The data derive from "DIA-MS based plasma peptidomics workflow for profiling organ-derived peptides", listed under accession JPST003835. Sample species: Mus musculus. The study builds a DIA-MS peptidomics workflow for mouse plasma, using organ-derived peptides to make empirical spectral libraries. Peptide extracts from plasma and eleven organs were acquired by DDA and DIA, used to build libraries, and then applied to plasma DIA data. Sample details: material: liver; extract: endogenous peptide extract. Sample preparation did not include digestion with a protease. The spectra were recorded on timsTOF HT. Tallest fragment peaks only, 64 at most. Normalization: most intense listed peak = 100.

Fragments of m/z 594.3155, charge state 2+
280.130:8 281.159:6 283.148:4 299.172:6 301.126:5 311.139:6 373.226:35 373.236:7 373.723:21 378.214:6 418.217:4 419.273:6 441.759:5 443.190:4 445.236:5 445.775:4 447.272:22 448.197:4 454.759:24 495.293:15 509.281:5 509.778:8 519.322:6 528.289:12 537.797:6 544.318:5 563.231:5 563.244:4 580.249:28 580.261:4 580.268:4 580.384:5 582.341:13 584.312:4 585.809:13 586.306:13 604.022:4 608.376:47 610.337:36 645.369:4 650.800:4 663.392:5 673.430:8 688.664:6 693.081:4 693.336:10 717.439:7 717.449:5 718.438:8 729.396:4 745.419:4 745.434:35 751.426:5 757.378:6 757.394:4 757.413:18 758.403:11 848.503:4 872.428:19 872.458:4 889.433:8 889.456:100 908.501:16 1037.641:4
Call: GAPAVVLHGETH
Match confidence: moderate, 70%
Next best: something else (very weak, 30%)
Identified fragments:
280.130 8 none
281.159 6 none
283.148 4 none
299.172 6 none
301.126 5 none
311.139 6 none
373.226 35 b8^2
373.236 7 none
373.723 21 none
378.214 6 b5-18
418.217 4 none
419.273 6 none
441.759 5 none
443.190 4 y4
445.236 5 none
445.775 4 none
447.272 22 none
448.197 4 none
454.759 24 none
495.293 15 b6
509.281 5 none
509.778 8 none
519.322 6 none
528.289 12 none
537.797 6 none
544.318 5 none
563.231 5 none
563.244 4 none
580.249 28 y5
580.261 4 none
580.268 4 none
580.384 5 a7
582.341 13 none
584.312 4 none
585.809 13 precursor-17^2
586.306 13 precursor-17^2 iso1
604.022 4 none
608.376 47 b7
610.337 36 none
645.369 4 none
650.800 4 none
663.392 5 none
673.430 8 none
688.664 6 none
693.081 4 none
693.336 10 y6
717.439 7 a8
717.449 5 none
718.438 8 none
729.396 4 none
745.419 4 none
745.434 35 b8
751.426 5 none
757.378 6 none
757.394 4 none
757.413 18 none
758.403 11 none
848.503 4 none
872.428 19 none
872.458 4 none
889.433 8 none
889.456 100 none
908.501 16 none
1037.641 4 none